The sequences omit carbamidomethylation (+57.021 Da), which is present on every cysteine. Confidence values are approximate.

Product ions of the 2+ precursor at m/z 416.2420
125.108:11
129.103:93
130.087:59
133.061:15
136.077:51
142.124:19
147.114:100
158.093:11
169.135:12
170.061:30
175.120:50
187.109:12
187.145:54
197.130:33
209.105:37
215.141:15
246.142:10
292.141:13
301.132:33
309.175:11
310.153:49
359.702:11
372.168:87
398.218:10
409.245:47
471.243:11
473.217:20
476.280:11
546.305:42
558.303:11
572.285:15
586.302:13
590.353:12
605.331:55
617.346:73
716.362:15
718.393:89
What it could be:
1. LTAHYVK (99%)
Mods: none; Theoretical neutral mass: 830.4650 Da; Bonds covered: 6 of 6; Measured neutral mass: 830.469 Da
Ions assigned: 129.103: y1-H2O+, 130.087: y1-NH3+, 136.077: imm Y, 147.114: y1+, 187.145: a2+, 197.130: b2-H2O+, 209.105: AH internal, 215.141: b2+, 292.141: TAH-H2O internal, 301.132: HY internal, 309.175: y5++, 310.153: TAH internal, 359.702: y6++, 372.168: AHY internal, 409.245: y3+, 473.217: TAHY internal, 546.305: y4+, 558.303: a5+, 586.302: b5+, 617.346: y5+, 718.393: y6+

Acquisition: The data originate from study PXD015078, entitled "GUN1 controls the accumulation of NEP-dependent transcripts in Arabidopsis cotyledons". Origin (species): Arabidopsis thaliana. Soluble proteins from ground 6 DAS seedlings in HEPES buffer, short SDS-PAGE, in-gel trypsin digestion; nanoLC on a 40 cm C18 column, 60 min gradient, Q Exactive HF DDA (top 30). Recorded for this sample: strain: Col-0; genotype: wild type; material: seedlings (cotyledons); treatment: lincomycin; time: 6 days after sowing; extract: soluble protein fraction. Digested with trypsin.